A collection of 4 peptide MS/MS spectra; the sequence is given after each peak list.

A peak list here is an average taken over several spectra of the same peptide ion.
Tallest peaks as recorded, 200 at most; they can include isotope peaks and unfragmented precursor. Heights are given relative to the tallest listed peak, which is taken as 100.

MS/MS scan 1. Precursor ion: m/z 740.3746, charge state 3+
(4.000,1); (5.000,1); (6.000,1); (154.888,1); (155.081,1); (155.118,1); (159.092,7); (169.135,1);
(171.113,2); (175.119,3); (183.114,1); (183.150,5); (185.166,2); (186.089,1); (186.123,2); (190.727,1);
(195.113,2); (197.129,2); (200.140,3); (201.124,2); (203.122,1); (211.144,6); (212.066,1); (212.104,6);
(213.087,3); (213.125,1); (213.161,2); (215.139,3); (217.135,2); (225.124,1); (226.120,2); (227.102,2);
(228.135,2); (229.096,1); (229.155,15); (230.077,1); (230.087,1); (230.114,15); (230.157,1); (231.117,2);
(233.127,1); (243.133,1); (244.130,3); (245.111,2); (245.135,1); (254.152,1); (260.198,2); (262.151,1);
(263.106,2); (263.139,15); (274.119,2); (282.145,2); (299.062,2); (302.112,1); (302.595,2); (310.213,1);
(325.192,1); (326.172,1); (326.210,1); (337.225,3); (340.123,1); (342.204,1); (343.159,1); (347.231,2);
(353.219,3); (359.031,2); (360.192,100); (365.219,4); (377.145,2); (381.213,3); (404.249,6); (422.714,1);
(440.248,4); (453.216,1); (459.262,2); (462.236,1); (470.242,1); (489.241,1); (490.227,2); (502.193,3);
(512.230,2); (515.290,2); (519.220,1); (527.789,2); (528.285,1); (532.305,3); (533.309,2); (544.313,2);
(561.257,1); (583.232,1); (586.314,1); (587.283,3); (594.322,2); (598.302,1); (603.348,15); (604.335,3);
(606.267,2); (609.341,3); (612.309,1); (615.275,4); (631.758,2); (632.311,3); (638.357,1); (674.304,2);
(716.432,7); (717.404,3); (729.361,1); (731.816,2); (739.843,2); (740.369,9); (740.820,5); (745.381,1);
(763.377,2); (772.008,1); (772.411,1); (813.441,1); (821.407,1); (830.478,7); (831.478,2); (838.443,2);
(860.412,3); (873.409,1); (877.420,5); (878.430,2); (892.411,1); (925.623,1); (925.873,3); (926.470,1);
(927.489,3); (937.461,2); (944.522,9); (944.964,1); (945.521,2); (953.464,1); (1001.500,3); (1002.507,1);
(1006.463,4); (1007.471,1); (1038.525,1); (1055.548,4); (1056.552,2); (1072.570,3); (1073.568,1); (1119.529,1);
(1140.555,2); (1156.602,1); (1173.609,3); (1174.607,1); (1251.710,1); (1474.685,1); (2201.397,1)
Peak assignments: 260.198 is y2 +LK, 347.231 is y3 +S, 404.249 is y4 +G, 532.305 is y5 +Q, 603.348 is y6 +A, 716.432 is y7 +L, 830.478 is y8 +N, 944.522 is y9 +N, 1072.570 is y10 +Q, 1173.609 is y11 +T, 519.220 is b5, 632.311 is b6 +L, 745.381 is b7 +L, 860.412 is b8 +D, 515.290 is y5-NH3, 586.314 is y6-NH3, 813.441 is y8-NH3, 927.489 is y9-NH3, 1055.548 is y10-NH3, 527.789 is y10-H2O^2+, 1156.602 is y11-NH3, 729.361 is y13-NH3^2+, 502.193 is b5-NH3, 615.275 is b6-NH3, 262.151 is a3, 717.404 is a7, 740.369 is prec^3+, 342.204 is internal-LLD, 343.159 is internal-DNL, 377.145 is internal-FDN, 470.242 is internal-QNNL, 490.227 is internal-FDNL, 528.285 is internal-LLDW, 159.092 is imm W, 533.309 is y5 M+1, 831.478 is y8 M+1, 945.521 is y9 M+1, 1056.552 is y10-NH3 M+1, 1073.568 is y10 M+1, 1174.607 is y11 M+1
Rank 1: AAFDNLLDWTQNNLAQGSLK
How sure: good
Competing matches: AAFDNILDWTQNNLAQGSLK, speculative

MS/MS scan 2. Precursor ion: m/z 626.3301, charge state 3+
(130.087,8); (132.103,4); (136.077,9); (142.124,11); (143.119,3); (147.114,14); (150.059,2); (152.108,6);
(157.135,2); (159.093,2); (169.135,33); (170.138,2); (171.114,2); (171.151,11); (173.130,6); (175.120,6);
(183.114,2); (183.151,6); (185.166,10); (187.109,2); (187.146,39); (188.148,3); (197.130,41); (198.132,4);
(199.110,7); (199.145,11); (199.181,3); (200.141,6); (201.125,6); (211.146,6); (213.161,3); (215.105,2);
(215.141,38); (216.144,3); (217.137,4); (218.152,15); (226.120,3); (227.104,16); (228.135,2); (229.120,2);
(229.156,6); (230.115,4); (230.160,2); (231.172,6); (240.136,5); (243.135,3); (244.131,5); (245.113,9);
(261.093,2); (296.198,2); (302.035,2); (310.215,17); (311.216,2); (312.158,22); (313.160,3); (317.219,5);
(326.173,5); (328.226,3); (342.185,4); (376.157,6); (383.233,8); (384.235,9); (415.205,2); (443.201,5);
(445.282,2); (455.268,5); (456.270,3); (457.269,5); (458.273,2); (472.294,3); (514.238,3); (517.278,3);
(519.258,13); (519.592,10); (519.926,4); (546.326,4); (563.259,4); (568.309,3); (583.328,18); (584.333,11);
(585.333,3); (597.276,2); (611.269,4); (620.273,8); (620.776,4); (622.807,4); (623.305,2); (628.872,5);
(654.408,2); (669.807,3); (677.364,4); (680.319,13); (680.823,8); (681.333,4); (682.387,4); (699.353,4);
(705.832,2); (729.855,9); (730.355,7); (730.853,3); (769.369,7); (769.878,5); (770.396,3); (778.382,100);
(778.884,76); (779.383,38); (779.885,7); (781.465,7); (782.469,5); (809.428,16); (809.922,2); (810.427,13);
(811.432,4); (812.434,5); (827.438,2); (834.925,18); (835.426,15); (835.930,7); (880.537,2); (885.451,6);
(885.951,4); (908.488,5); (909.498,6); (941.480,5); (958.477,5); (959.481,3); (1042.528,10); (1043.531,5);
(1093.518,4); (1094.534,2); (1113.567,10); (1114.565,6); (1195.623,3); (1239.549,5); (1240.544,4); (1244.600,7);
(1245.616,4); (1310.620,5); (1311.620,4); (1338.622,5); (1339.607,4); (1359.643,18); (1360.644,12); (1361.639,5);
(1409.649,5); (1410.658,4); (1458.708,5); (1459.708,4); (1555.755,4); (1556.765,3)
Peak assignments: 147.114 is y1 +K, 218.152 is y2 +A, 317.219 is y3 +V, 445.282 is y4 +Q, 546.326 is y5 +T, 677.364 is y6 +M, 215.141 is b2 +LT, 328.226 is b3 +I, 958.477 is b9, 130.087 is y1-NH3, 200.141 is y2-H2O, 201.125 is y2-NH3, 197.130 is b2-H2O, 310.215 is b3-H2O, 187.146 is a2, 312.158 is internal-PVD, 188.148 is a2 M+1, 198.132 is b2-H2O M+1, 216.144 is b2 M+1, 311.216 is b3-H2O M+1, 313.160 is internal-PVD M+1, 959.481 is b9 M+1
Rank 1: LTIPVDM[Oxidation]ATELMTQVAK
How sure: good
Competing matches: none in contention

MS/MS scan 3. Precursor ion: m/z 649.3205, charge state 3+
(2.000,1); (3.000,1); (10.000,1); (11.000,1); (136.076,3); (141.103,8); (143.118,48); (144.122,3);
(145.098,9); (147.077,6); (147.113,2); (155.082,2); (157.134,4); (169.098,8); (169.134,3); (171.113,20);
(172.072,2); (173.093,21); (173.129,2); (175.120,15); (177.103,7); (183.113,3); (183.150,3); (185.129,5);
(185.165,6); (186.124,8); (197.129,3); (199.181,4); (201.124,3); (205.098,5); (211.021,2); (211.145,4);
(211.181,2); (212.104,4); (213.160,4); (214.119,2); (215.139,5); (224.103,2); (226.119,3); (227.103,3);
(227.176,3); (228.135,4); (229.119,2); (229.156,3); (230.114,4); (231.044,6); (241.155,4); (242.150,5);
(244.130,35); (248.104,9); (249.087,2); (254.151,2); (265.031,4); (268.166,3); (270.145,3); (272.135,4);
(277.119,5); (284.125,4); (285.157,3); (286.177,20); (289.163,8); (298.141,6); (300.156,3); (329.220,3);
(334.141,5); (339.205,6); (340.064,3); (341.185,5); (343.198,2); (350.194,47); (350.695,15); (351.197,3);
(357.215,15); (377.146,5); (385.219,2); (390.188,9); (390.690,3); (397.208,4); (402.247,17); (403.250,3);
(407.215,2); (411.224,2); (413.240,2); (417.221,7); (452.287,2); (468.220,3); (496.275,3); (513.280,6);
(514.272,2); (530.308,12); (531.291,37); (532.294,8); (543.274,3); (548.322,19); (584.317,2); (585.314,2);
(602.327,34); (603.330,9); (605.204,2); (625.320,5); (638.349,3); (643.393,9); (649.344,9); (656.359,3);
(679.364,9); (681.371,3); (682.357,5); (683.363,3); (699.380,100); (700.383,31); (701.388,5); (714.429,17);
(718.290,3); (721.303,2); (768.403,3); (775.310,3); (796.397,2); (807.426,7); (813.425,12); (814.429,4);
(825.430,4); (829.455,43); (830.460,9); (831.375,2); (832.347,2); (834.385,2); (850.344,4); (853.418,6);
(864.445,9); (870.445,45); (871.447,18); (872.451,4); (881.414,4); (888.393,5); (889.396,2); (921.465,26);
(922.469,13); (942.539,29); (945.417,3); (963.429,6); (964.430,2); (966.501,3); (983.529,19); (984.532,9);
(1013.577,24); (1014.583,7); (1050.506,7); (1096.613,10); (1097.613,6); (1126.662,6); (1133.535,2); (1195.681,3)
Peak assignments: 175.120 is y1 +R, 289.163 is y2 +N, 402.247 is y3 +I, 531.291 is y4 +E, 602.327 is y5 +A, 699.380 is y6 +P, 350.194 is y6^2+, 813.425 is y7 +N, 407.215 is y7^2+, 870.445 is y8 +G, 983.529 is y9 +L, 1096.613 is y10 +L, 1195.681 is y11 +V, 171.113 is b2 +GI, 242.150 is b3 +A, 343.198 is b4 +T, 850.344 is b6 +C[Glutathione]V, 963.429 is b7 +L, 1133.535 is b9 +LG, 272.135 is y2-NH3, 385.219 is y3-NH3, 513.280 is y4-H2O, 584.317 is y5-H2O, 681.371 is y6-H2O, 682.357 is y6-NH3, 341.185 is y6-H2O^2+, 796.397 is y7-NH3, 853.418 is y8-NH3, 966.501 is y9-NH3, 945.417 is b7-H2O, 143.118 is a2, 141.103 is internal-PA-CO, 145.098 is internal-AT-CO, 155.082 is internal-AT-H2O, 157.134 is internal-IA-CO, 169.098 is internal-PA, 172.072 is internal-GN, 173.093 is internal-AT, 185.129 is internal-IA, 185.165 is internal-VL-CO, 199.181 is internal-LL-CO, 212.104 is internal-NP, 213.160 is internal-VL, 227.176 is internal-LL, 228.135 is internal-IN, 268.166 is internal-IAT-H2O, 285.157 is internal-LGN, 286.177 is internal-IAT, 298.141 is internal-PAE, 411.224 is internal-PAEI, 144.122 is a2 M+1, 350.695 is y6^2+ M+1, 351.197 is y6^2+ M+2, 403.250 is y3 M+1, 532.294 is y4 M+1, 603.330 is y5 M+1, 683.363 is y6-NH3 M+1, 700.383 is y6 M+1, 701.388 is y6 M+2, 814.429 is y7 M+1, 871.447 is y8 M+1, 872.451 is y8 M+2, 964.430 is b7 M+1, 984.532 is y9 M+1, 1097.613 is y10 M+1
Rank 1: GIATC[Glutathione]VLLGNPAEINR
How sure: firm
Competing matches: none in contention

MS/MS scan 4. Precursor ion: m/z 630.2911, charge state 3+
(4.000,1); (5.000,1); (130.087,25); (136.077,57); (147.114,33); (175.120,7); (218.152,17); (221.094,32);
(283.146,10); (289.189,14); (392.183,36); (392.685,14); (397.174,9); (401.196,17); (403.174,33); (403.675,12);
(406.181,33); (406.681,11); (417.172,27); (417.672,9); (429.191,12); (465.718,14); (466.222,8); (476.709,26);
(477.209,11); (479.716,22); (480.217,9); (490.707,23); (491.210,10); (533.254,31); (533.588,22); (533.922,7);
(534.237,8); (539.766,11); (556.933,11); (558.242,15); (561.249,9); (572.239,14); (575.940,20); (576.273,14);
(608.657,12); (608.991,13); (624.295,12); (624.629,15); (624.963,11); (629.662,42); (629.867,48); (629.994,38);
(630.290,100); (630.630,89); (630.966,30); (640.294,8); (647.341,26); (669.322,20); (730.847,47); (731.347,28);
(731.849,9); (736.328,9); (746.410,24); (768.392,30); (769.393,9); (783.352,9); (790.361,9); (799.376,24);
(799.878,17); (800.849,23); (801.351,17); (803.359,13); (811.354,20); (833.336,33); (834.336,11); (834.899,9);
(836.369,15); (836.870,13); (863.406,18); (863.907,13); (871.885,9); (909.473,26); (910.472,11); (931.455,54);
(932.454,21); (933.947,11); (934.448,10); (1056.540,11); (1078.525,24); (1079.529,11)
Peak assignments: 147.114 is y1 +K, 218.152 is y2 +A, 289.189 is y3 +A, 669.322 is y6 +TQE[Cation:Na], 768.392 is y7 +V, 931.455 is y8 +Y, 1078.525 is y9 +F, 539.766 is y9^2+, 730.847 is y13^2+, 799.376 is y14^2+ +H, 533.254 is y14^3+, 834.899 is y15^2+ +A, 556.933 is y15^3+, 863.406 is y16^2+ +G, 575.940 is y16^3+, 221.094 is b2 +YG, 429.191 is b4 +AH, 811.354 is b8, 406.181 is b8^2+, 479.716 is b9^2+ +F, 561.249 is b10^2+ +Y, 800.849 is b14^2+, 836.369 is b15^2+ +A, 871.885 is b16^2+ +A, 130.087 is y1-NH3, 397.174 is b8-H2O^2+, 401.196 is a4, 783.352 is a8, 624.295 is prec-H2O^3+, 630.290 is prec^3+, 480.217 is internal-VTQE[Cation:Na], 136.077 is imm Y, 406.681 is b8^2+ M+1, 533.588 is y14^3+ M+1, 533.922 is y14^3+ M+2, 576.273 is y16^3+ M+1, 624.629 is prec-H2O^3+ M+1, 624.963 is prec-H2O^3+ M+2, 630.630 is prec^3+ M+1, 630.966 is prec^3+ M+2, 731.347 is y13^2+ M+1, 731.849 is y13^2+ M+2, 769.393 is y7 M+1, 799.878 is y14^2+ M+1, 801.351 is b14^2+ M+1, 836.870 is b15^2+ M+1, 863.907 is y16^2+ M+1, 932.454 is y8 M+1, 1079.529 is y9 M+1
Rank 1: YGAHGTSHFYVTQEAAK + a sodium ion in place of a proton (+21.982 Da) (site open)
How sure: firm
Competing matches: none in contention

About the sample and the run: In terms of species, the sample is from Escherichia coli. Frag. method: HCD.